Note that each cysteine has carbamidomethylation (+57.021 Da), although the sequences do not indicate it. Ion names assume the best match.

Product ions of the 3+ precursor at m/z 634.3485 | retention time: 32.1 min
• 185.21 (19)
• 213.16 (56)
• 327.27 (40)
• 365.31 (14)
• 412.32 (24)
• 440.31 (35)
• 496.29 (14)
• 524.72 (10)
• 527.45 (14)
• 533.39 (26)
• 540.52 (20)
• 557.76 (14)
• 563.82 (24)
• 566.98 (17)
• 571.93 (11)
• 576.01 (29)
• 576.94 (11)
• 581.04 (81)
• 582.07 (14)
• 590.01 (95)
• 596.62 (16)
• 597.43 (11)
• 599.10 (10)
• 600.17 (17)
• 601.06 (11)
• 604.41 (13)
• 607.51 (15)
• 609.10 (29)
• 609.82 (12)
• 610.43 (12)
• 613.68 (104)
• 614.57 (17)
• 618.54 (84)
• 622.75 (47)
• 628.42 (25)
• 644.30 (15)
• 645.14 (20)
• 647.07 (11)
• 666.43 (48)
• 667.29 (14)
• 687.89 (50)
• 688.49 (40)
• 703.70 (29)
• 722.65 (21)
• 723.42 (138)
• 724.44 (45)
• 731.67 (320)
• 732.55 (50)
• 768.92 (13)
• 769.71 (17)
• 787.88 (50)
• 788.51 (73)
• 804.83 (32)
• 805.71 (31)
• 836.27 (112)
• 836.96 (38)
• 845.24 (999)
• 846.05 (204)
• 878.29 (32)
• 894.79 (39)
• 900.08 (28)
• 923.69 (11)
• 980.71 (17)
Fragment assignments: 666.43 is y6, 723.42 is y7, 540.52 is y11++, 609.10 is y12++, 687.89 is y14++, 731.67 is y15++, 787.88 is y16++, 845.24 is y17++, 894.79 is y18++, 213.16 is b2, 327.27 is b3, 440.31 is b4, 533.39 is b11++, 590.01 is b12++, 618.54 is b13++, 581.04 is b12-H2O++, 667.29 is y6 iso1, 724.44 is y7 iso1
Top candidate: LVNLSSAHVGSLGGIMAFK
Assignment confidence: secure
Mods: none | Calculated monoisotopic mass: 1900.0241 Da | Error: -0.2 ppm | Cleavages seen: 10 of 18 | Order not fixed by the main ion series: S6-A7, V9-S11, G14-K19

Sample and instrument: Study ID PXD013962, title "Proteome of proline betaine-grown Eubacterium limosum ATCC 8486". The sample material stems from Eubacterium limosum. The sample: strain: ATCC 8486; material: cells; medium: defined medium with 50 mM proline betaine; treatment: growth substrate proline betaine. Enzyme used for proteolysis: trypsin. Acquisition was done on Orbitrap Fusion. Expect fragment mass errors of up to 0.5 m/z.